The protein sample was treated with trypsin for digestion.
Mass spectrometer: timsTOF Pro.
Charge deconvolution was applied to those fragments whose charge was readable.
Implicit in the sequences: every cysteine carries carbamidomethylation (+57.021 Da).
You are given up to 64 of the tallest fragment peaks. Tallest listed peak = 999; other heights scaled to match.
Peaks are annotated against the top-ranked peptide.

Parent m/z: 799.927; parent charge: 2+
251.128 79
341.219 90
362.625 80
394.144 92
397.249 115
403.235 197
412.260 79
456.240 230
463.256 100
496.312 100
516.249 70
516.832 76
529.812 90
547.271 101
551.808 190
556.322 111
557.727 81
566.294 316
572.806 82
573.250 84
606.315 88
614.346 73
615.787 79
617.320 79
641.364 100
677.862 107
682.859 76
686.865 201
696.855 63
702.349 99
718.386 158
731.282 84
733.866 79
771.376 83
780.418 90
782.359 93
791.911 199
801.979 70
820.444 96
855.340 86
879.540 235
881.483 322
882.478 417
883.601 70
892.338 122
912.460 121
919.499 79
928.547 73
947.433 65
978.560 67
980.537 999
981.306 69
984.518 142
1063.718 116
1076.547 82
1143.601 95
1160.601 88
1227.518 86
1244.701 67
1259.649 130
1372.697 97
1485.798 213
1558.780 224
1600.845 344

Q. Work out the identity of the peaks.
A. y7 980.537, y6 881.483, y4 566.294, b4 456.240, y3 403.235, b6 718.386, y8 1143.601, y5 780.418, b3 341.219, internal K[hydroxyisobutyryl]YDL 606.315

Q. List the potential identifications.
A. NILDYVTK[hydroxyisobutyryl]YDLR, probable

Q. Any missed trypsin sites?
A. Missed sites: 0.

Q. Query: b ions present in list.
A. b3, b4 and b6.

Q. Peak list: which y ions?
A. y3, y4, y5, y6, y7 and y8.

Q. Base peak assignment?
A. The identity of the m/z 980.537 peak is y7: the last 7 residues (VTKYDLR), charge 1+.